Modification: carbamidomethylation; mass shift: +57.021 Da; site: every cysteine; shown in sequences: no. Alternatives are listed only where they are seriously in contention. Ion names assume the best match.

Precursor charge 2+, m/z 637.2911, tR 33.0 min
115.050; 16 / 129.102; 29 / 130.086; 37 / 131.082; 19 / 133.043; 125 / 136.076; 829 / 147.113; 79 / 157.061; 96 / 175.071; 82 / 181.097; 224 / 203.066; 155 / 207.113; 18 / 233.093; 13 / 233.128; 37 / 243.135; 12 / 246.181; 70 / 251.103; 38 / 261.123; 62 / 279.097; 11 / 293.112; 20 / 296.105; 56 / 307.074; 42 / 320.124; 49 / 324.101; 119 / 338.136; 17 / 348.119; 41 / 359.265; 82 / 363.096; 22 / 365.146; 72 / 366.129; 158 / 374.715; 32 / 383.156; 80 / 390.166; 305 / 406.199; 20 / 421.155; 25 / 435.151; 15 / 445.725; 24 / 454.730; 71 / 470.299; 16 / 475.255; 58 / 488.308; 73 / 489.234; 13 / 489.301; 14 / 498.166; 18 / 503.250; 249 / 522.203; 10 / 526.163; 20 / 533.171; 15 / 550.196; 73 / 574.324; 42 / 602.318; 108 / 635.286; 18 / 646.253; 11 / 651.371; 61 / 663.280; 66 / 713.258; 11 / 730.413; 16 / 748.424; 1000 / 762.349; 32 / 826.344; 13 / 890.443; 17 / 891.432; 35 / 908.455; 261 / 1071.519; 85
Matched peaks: 748.424 (y6), 136.076 (immonium Y), 390.166 (int PYE), 908.455 (y7), 503.250 (int PYEI), 366.129 (b3), 203.066 (b2), 133.043 (immonium C(cam)), 324.101 (int YC), 602.318 (int PYEIV), 1071.519 (y8), 175.071 (a2), 359.265 (y3), 147.113 (y1), 550.196 (int CPYE), 488.308 (y4), 454.730 (y7++), 246.181 (y2), 261.123 (int PY), 651.371 (y5), 296.105 (int YC-CO), 348.119 (b3-H2O), 251.103 (int DY-CO), 130.086 (y1-NH3), 233.128 (int PY-CO), 891.432 (y7-NH3), 374.715 (y6++), 129.102 (y1-H2O), 421.155 (int YCP), 445.725 (y7-H2O++), 406.199 (int YEI), 293.112 (int YE), 526.163 (b4), 498.166 (a4), 890.443 (y7-H2O), 338.136 (a3), 730.413 (y6-H2O), 470.299 (y4-H2O), 243.135 (int EI), 279.097 (int DY)
Best candidate: SDYCPYEIVK (99%)
Modifications: only the fixed ones; Mass error: -1.6 ppm; Explained intensity: 83%; Stretches of unproven order: S1-D2

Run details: Ion dissociation was performed by HCD. These are synthetic peptides, not a digest.